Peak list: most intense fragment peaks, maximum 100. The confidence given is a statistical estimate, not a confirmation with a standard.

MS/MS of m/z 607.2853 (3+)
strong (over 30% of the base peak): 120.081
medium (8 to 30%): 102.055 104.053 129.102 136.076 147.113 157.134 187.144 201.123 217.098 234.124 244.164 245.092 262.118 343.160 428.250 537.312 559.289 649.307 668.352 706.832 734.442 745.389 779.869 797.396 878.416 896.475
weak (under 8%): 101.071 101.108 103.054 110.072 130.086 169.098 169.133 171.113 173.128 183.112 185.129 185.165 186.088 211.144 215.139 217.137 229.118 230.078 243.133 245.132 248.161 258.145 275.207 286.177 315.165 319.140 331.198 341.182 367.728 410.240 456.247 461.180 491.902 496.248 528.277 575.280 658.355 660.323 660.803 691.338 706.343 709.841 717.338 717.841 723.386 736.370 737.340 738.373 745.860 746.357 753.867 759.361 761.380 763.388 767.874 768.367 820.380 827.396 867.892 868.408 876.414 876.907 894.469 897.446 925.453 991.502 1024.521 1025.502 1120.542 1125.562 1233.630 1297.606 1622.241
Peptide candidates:
* FNFNGDTQVEMSFRK (prob. 99%)
Chemical formula: C80H118N22O25S; Theoretical neutral mass: 1818.8359 Da; Error: -1.0 ppm; Explained intensity: 41%; Taxon: Homo sapiens; Order not fixed by the main ion series: F1-N2, G5-D6, S12-R14
Fragment assignments: 120.081 imm(F), 262.118 b2, 129.102 y1-H2O, 797.396 y6, 147.113 y1, 779.869 y13 2+, 896.475 y7, 537.312 y4, 649.307 y11 2+, 668.352 y5, 102.055 imm(E), 234.124 a2, 104.053 imm(M), 245.092 b2-NH3, 130.086 y1-NH3, 706.343 y12 2+, 1125.562 y9, 101.071 imm(Q), 1024.521 y8, 1297.606 y11, 319.140 FNG internal, 101.108 imm(K)

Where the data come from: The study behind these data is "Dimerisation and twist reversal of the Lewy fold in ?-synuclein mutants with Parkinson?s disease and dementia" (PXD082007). The specimen is from Homo sapiens. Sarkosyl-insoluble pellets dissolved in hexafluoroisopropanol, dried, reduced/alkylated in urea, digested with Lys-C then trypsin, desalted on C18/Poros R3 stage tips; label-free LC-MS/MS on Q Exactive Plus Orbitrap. Experimental condition: material: brain; extract: sarkosyl-insoluble fraction; method: label-free LC-MS/MS, Q Exactive Plus. Proteins were cut into peptides with trypsin. Fragmentation = HCD.